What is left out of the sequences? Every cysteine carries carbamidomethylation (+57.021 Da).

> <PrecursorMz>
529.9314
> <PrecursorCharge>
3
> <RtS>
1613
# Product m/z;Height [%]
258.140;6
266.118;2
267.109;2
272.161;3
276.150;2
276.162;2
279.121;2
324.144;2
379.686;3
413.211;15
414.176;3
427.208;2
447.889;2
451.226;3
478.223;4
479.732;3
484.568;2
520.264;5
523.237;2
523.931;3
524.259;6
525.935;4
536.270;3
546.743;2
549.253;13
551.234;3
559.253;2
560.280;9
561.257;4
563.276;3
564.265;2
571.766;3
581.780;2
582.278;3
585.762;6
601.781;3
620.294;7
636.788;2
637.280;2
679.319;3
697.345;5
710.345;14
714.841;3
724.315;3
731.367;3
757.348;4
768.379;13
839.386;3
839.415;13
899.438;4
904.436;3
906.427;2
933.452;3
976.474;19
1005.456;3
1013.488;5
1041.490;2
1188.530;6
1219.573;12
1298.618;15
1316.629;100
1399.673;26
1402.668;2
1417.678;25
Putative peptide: GLTPGWHAAHFHEK, high, 99%
Modifications: none
Elemental formula: C74H102N22O18
Matched intensity: 71%
Cleavages seen: 10 of 13
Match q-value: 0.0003
Protein match: Superoxide dismutase [Cu-Zn] (sodC, P20379)
Precursor neutral mass: 1586.772 Da
Residues whose order the peaks leave open: G1-L2, H12-K14
Peak identities:
ion	m/z
int. HE	267.109
b3	272.161
int. WH	324.144
y3	413.211
int. FHE	414.176
int. AAHF	427.208
y8-H2O++	479.732
p-H2O+++	523.931
p-NH3+++	524.259
int. PGWHA	549.253
int. HFHE	551.234
y4	560.280
y9++	581.780
y9++ iso1	582.278
y10-NH3++	601.781
int. PGWHAA	620.294
y5	697.345
b7-H2O	731.367
y6	768.379
y7	839.415
y8	976.474
y10	1219.573
y11-H2O	1298.618
y11	1316.629
y12-H2O	1399.673
y12	1417.678

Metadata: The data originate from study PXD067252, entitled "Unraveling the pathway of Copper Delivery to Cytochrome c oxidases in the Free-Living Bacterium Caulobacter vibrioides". The biological material was derived from Caulobacter vibrioides NA1000. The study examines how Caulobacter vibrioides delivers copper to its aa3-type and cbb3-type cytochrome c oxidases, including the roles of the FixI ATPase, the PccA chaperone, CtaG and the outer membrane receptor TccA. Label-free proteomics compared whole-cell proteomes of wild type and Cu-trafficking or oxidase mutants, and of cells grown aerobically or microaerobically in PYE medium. Conditions of this sample: strain: NA1000; material: whole cells. Cleavage enzyme: trypsin. The instrument in this experiment was timsTOF Pro.